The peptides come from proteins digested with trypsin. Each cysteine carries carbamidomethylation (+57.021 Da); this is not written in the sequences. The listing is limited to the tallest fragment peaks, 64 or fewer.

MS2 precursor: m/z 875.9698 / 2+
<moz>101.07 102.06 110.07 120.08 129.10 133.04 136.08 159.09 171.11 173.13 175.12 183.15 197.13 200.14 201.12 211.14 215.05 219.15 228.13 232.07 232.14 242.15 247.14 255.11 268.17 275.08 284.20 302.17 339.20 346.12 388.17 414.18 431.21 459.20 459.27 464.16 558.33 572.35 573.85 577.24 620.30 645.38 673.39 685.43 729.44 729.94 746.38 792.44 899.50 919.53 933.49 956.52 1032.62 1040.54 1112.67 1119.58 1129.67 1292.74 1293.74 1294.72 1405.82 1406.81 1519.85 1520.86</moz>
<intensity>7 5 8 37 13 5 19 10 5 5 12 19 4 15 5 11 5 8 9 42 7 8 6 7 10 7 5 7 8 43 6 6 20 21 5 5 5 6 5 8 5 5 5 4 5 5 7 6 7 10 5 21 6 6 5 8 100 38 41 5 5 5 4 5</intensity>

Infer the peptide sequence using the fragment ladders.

With a charge of 2+, the precursor at m/z 875.9698 amounts to 1749.925 Da as a neutral molecule.

y series (read from the C-terminus; start 19.018, water plus a proton):
y1 175.12: +156.10 = R
y2 232.14: +57.02 = G
y4 459.27: +227.13 = a gap that fits A + R, or L/I + N, or Q + V (order open)
y5 572.35: +113.08 = L/I
y6 685.43: +113.08 = L/I
y8 919.53: +234.10 = a gap that fits A + Y, or F + S, or H + P (order open)
y9 1032.62: +113.09 = L/I
y10 1129.67: +97.05 = P
y11 1292.74: +163.07 = Y
y12 1405.82: +113.08 = L/I
y13 1519.85: +114.03 = N
Going from the last y ion to the whole peptide (MH+): 231.08 = a gap that fits A + C(+57.02) (order open)

b ions: N-terminus first, starting mass one proton (1.007):
b2 232.07: +231.06 = a gap that fits A + C(+57.02) (order open)
b3 346.12: +114.05 = N
b4 459.20: +113.08 = L/I

Together the steps give <231.06>NLYPL<234.10>LL<227.13>GR, with each open stretch written as its mass. L is written for L/I.

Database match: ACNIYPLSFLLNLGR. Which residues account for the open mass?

231.06 = AC[Carbamidomethyl] (calculated 231.068)
234.10 = SF (calculated 234.100)
227.13 = NL (calculated 227.127)
Peptide mass: 1749.924 Da (calculated).

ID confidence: almost certain, 99%
Fragment annotation: y_1 at 175.12, y_2 at 232.14, y_4 at 459.27, y_5 at 572.35, y_6 at 685.43, y_8 at 919.53, y_9 at 1032.62, y_10 at 1129.67, y_11 at 1292.74, y_12 at 1405.82, y_13 at 1519.85, b_2 at 232.07, b_3 at 346.12, b_4 at 459.20, a_4 at 431.21, LG internal at 171.11, LS-CO internal at 173.13, PL-CO internal at 183.15, NI-CO internal at 200.14, LS internal at 201.12, PL internal at 211.14, NI internal at 228.13, CN internal at 275.08, CNI internal at 388.17, PLSFL internal at 558.33, imm F at 120.08, imm C(cam) at 133.04, imm Y at 136.08, y_11 isotope at 1293.74, y_12 isotope at 1406.81, y_13 isotope at 1520.86